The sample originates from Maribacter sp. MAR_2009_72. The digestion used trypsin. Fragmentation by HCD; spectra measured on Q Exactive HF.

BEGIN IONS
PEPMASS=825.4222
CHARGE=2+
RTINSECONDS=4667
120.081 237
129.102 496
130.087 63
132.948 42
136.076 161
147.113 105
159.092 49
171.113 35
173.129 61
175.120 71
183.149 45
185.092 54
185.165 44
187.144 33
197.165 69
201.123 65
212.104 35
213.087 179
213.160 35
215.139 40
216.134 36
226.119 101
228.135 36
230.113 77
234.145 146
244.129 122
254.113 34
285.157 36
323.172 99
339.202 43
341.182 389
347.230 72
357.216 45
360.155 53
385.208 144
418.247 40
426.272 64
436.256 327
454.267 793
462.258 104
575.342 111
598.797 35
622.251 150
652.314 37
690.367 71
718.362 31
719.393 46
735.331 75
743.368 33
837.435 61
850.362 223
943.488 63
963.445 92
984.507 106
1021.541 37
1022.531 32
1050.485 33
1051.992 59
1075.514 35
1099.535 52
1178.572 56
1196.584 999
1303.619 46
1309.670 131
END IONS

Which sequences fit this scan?
PDKLPDFFDIDISK
Confidence: 0.99
Other candidates: none in contention

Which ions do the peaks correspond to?
147.113 y(1)
234.145 y(2)
347.230 y(3)
462.258 y(4)
575.342 y(5)
690.367 y(6)
837.435 y(7)
984.507 y(8)
1099.535 y(9)
1196.584 y(10)
598.797 y(10)++
1309.670 y(11)
719.393 y(12)++
213.087 b(2)
341.182 b(3)
454.267 b(4)
1075.514 b(9)
1303.619 b(11)
652.314 b(11)++
129.102 y(1)-H2O
130.087 y(1)-NH3
216.134 y(2)-H2O
1178.572 y(10)-H2O
323.172 b(3)-H2O
436.256 b(4)-H2O
743.368 b(13)-H2O++
185.092 a(2)
426.272 a(4)
173.129 internal IS-CO
201.123 internal IS
244.129 internal DK
357.216 internal DKL
360.155 internal PDF
622.251 internal PDFFD
735.331 internal PDFFDI
120.081 imm F

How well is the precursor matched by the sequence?
Against the calculated m/z of 825.4247, the error is -3.0 ppm.

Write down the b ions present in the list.
b2, b3, b4, b9 and b11.

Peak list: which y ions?
y1, y2, y3, y4, y5, y6, y7, y8, y9, y10, y11 and y12.